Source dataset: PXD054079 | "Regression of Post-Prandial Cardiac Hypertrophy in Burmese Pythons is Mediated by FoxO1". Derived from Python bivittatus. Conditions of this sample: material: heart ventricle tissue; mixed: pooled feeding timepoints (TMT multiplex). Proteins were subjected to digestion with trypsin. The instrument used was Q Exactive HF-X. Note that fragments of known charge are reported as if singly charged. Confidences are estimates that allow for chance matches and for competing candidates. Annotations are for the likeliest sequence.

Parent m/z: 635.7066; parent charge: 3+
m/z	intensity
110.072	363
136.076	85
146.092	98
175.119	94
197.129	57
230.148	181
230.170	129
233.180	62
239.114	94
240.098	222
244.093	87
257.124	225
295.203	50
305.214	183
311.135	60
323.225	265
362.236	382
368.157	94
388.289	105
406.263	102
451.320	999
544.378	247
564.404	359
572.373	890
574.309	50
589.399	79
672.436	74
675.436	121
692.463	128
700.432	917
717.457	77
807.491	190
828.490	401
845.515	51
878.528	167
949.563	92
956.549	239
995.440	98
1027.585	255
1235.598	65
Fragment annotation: 451.320 [y1], 564.404 [y2], 692.463 [y3], 807.491 [y4], 878.528 [y5], 949.563 [y6], 362.236 [b1], 572.373 [b3], 700.432 [b4], 828.490 [b5], 956.549 [b6], 1027.585 [b7], 675.436 [y3-NH3], 544.378 [a3], 672.436 [a4], 244.093 [internal-DQ], 257.124 [internal-QQ], 305.214 [whole tag]
ID: [TMTpro]-GPLQQQAADQIK[TMTpro]
Confidence: firm, 99%
Modified residues: a TMTpro tag on the N-terminus and a TMTpro tag on K12; Chemical formula: C71[13C]14H143N19[15N]4O25; Calculated monoisotopic mass: 1904.0977 Da; Precursor mass error: +0.2 ppm; Share of listed intensity explained: 71%; Bond coverage: 10 of 11; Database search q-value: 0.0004; Protein: succinate--CoA ligase (GDP-forming) (SUCLG2, A0A9F2W941); Taxon: Python bivittatus; Residues whose order the peaks leave open: P2-L3